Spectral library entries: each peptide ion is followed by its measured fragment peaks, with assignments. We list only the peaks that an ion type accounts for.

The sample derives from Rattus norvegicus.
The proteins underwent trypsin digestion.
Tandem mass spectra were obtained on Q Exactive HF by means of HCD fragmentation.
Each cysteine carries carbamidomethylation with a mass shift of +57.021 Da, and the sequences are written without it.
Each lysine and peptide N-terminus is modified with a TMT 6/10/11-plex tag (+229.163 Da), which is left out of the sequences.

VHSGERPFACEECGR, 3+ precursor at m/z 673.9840
{102.056, 0.113} <E immonium>
{110.072, 0.800} <H immonium>
{112.087, 0.199} <R-NH3 immonium>
{158.092, 0.147} <y1-NH3>
{175.119, 0.388} <y1>
{230.171, 1.000} <tag ion>
{232.139, 0.125} <y2>
{301.245, 0.228} <a1>
{329.239, 0.556} <b1>
{392.170, 0.320} <y3>
{439.733, 0.252} <b6-NH3²⁺>
{448.251, 0.579} <b6²⁺>
{521.210, 0.178} <y4>
{641.267, 0.134} <y10²⁺>
{739.386, 0.210} <b5>
{750.361, 0.206} <b11²⁺>
{777.826, 0.171} <y13²⁺>
{810.281, 0.175} <y6>
{814.881, 0.361} <b12²⁺>
{846.354, 0.806} <y14²⁺>
{881.319, 0.238} <y7>
{923.400, 0.236} <b14²⁺>
{1125.452, 0.578} <y9>
Assignment confidence: 0.99

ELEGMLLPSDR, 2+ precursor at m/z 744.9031
{112.087, 0.044} <R-NH3 immonium>
{175.119, 0.776} <y1>
{230.171, 1.000} <tag ion>
{331.217, 0.089} <a1>
{359.212, 0.252} <b1>
{457.205, 0.214} <y4-NH3>
{472.295, 0.090} <b2>
{474.233, 0.195} <y4>
{587.317, 0.062} <y5>
{601.340, 0.163} <b3>
{658.361, 0.153} <b4>
{735.889, 0.132} <parent-H2O²⁺>
{761.404, 0.049} <a5>
{789.403, 0.214} <b5>
{888.459, 0.188} <y8>
{902.493, 0.278} <b6>
{999.484, 0.076} <y9-H2O>
{1015.569, 0.309} <b7>
{1017.511, 0.085} <y9>
{1130.587, 0.197} <y10>
{1314.689, 0.173} <b10>
Assignment confidence: 0.99

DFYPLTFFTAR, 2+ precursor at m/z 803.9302
{112.087, 0.091} <R-NH3 immonium>
{120.081, 1.000} <F immonium>
{136.076, 0.195} <Y immonium>
{158.093, 0.126} <y1-NH3>
{175.119, 0.650} <y1>
{230.171, 0.996} <tag ion>
{312.162, 0.063} <y5-H2O²⁺>
{317.205, 0.109} <a1>
{330.179, 0.082} <y3-NH3>
{345.197, 0.788} <b1>
{464.272, 0.287} <a2>
{492.267, 0.647} <b2>
{627.339, 0.358} <a3>
{641.346, 0.088} <y5>
{655.331, 0.914} <b3>
{742.386, 0.074} <y6>
{794.925, 0.066} <parent-H2O²⁺>
{865.472, 0.264} <b5>
{948.502, 0.193} <b6-H2O>
{952.527, 0.724} <y8>
{966.515, 0.205} <b6>
{1113.573, 0.144} <b7>
{1115.595, 0.307} <y9>
{1262.665, 0.355} <y10>
Assignment confidence: 0.99